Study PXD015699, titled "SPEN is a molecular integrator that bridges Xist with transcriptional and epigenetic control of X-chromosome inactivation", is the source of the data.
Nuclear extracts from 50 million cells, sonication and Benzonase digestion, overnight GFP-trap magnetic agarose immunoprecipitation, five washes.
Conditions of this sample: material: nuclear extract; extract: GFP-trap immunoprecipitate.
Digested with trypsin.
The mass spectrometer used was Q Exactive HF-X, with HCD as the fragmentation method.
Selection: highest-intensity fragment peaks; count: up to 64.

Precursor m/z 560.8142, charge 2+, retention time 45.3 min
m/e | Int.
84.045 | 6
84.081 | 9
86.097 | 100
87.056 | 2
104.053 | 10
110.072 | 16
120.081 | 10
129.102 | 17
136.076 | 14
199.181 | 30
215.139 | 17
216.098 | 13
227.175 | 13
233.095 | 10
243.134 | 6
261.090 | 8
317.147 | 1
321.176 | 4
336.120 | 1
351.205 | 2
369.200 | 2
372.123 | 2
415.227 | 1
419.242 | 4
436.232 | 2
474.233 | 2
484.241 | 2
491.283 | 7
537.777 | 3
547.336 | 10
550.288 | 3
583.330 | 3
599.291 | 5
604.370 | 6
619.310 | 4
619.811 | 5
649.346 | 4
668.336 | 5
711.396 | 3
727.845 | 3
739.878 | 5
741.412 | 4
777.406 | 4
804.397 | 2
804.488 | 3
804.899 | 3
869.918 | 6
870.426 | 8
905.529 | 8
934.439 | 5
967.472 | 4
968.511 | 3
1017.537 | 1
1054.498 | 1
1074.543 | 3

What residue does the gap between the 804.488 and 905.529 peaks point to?
A difference of 101.041 is observed; it matches threonine (T), residue mass 101.048.

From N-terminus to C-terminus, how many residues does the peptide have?
Residue count: 11.

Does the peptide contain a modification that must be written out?
No, none.

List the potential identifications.
  SQTSILGLSSK, probability 99%

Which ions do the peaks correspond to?
ion	m/z
Imm-Q-NH3	84.05
Imm-K-NH3	84.08
Imm-L/I	86.10
y1-H2O	129.10
b2	216.10
b3	317.15
y3	321.18
y5	491.28
y6	604.37
y8	804.49
y9	905.53
Looks chimeric with: HIANYISGIQTIGHR (3+), giving y3 369.20, b4 436.23, y5 583.33, b5 599.29